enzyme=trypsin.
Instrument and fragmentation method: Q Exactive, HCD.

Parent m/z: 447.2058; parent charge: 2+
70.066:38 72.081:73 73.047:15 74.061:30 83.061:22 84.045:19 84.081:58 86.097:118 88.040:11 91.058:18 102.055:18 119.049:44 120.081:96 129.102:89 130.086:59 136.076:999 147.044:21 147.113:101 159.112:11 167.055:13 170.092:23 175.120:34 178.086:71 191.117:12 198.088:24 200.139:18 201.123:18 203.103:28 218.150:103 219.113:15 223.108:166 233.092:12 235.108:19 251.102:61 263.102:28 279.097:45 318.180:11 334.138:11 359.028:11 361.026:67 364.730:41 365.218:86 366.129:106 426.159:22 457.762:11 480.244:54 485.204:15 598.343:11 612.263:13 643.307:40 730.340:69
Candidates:
1) YSYDFAK, high
Modified residues: none | Calculated monoisotopic mass: 892.3967 Da | Intensity explained: 73% | Cleavages seen: 6 of 6
Peaks accounted for:
y1: 147.113
y2: 218.150
y3: 365.218
y4: 480.244
y5: 643.307
y6: 730.340
b2: 251.102
y1-H2O: 129.102
y1-NH3: 130.086
y2-H2O: 200.139
y2-NH3: 201.123
b2-H2O: 233.092
a2: 223.108
int FA-CO: 191.117
int FA: 219.113
int DF-CO: 235.108
int DF: 263.102
int YD: 279.097
int DFA: 334.138
int SYD: 366.129
immonium K-NH3: 84.081
immonium D: 88.040
immonium F: 120.081
immonium Y: 136.076